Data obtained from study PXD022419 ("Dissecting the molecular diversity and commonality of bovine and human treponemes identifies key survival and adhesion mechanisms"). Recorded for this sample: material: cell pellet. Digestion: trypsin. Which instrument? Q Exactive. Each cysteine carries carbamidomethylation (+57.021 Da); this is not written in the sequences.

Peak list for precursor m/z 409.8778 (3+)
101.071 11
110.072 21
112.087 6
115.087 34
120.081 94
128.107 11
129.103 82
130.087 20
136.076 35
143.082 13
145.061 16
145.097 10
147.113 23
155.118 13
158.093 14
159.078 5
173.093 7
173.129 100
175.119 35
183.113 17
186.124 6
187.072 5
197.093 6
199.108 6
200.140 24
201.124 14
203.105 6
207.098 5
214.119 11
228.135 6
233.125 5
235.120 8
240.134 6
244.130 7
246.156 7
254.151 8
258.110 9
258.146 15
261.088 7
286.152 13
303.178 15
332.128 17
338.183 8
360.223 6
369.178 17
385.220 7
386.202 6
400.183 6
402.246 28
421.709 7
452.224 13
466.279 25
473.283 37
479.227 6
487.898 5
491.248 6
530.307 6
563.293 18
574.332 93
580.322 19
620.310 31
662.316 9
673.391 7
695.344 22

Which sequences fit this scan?
* KAADFDNYRK, 0.99

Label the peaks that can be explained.
immonium R-NH3 112.087; immonium F 120.081; y1-H2O 129.103; y1-NH3 130.087; immonium Y 136.076; y1 147.113; b2-NH3 183.113; b2 200.140; b3-NH3 254.151; int(AAD) 258.110; b4-NH3 369.178; b4 386.202; y6++ 421.709; y3 466.279; y7++ 479.227; y4-NH3 563.293; y4 580.322; y5 695.344
Looks chimeric with: SGVTAVGAR, 2+, precursor 409.23. Ions: b2 145.061; y1 175.119; b3 244.130; y2 246.156; y3 303.178; y4 402.246; y5 473.283; y6 574.332